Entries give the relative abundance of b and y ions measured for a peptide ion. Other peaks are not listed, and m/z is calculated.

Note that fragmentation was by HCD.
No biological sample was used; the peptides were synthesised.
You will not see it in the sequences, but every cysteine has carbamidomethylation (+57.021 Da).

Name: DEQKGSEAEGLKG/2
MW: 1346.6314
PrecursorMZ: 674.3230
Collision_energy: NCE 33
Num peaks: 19
204.134 84 y2+
245.077 68 b2+
317.218 10 y3+
373.135 25 b3+
374.240 20 y4+
488.259 12 y10++
501.230 10 b4+
503.282 10 y5+
552.288 24 y11++
558.252 12 b5+
574.320 11 y6+
616.810 32 y12++
703.362 11 y7+
790.394 11 y8+
847.416 100 y9+
974.406 11 b9+
975.511 36 y10+
1031.428 16 b10+
1144.512 21 b11+

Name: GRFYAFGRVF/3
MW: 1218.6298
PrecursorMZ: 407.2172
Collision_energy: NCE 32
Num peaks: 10
166.086 9 y1+
214.130 28 b2+
265.155 6 y2+
361.198 31 b3+
421.256 4 y3+
478.277 100 y4+
524.262 34 b4+
595.299 32 b5+
625.346 67 y5+
696.383 10 y6+

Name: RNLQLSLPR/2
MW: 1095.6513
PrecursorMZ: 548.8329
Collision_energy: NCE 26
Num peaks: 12
175.119 54 y1+
271.151 7 b2+
272.172 30 y2+
385.256 7 y3+
472.288 10 y4+
585.372 10 y5+
625.378 15 b5+
712.410 17 b6+
713.430 12 y6+
825.494 100 b7+
826.515 41 y7+
940.557 60 y8+

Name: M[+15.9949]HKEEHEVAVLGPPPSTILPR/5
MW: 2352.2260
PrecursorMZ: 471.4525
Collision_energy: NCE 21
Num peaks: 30
175.119 4 y1+
193.132 2 y3++
249.674 2 y4++
272.172 28 y2+
300.197 1 y5++
369.834 5 b9+++
385.256 31 y3+
392.240 2 y7++
440.552 3 b11+++
440.766 14 y8++
459.559 18 b12+++
469.195 2 b7++
489.293 18 y9++
491.910 9 b13+++
498.340 14 y4+
517.803 12 y10++
518.729 7 b8++
524.261 7 b14+++
554.248 56 b9++
574.345 2 y11++
599.388 4 y5+
603.782 100 b10++
660.324 6 b11++
686.420 3 y6+
688.835 41 b12++
737.361 6 b13++
783.472 7 y7+
785.888 2 b14++
880.525 6 y8+
928.454 2 b17++

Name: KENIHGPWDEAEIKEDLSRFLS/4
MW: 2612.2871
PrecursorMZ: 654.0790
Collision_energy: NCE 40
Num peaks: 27
106.050 14 y1+
110.071 78 immonium H
219.134 4 y2+
258.145 9 b2+
311.669 11 b5++
340.180 6 b6++
372.188 6 b3+
481.746 6 b8++
485.272 14 b4+
522.303 6 y4+
539.259 28 b9++
547.796 20 y9++
603.781 17 b10++
609.336 43 y5+
622.331 28 b5+
639.299 19 b11++
679.352 15 b6+
703.820 9 b12++
722.420 54 y6+
760.362 4 b13++
826.412 8 y14++
837.446 64 y7+
919.452 6 y15++
966.489 100 y8+
1094.584 38 y9+
1207.668 12 y10+
1336.711 4 y11+